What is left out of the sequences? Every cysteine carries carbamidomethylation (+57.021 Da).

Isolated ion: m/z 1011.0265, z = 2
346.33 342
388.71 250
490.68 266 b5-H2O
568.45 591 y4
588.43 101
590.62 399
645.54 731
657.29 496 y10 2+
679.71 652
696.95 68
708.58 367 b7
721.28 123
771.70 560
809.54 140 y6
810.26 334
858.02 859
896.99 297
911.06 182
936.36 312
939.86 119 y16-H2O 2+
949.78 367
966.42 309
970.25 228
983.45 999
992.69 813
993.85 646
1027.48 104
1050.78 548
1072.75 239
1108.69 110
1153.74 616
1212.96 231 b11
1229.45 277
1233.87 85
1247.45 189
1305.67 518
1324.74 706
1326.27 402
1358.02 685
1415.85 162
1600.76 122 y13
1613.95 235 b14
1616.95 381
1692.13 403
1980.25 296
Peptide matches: {"[Delta:H(2)C(2)]-VVPVSLSEVYLLQCNM[Oxidation]K": "40%", "something else": "60%"}

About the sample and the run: Organism: Homo sapiens. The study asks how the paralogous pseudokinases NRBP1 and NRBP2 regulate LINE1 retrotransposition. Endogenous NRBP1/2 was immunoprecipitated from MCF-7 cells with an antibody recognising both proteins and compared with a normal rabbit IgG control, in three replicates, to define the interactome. The sample: strain: MCF-7; material: cells; extract: immunoprecipitate, in-gel trypsin digest. Digested with trypsin. Fragment tolerance: 0.5 m/z.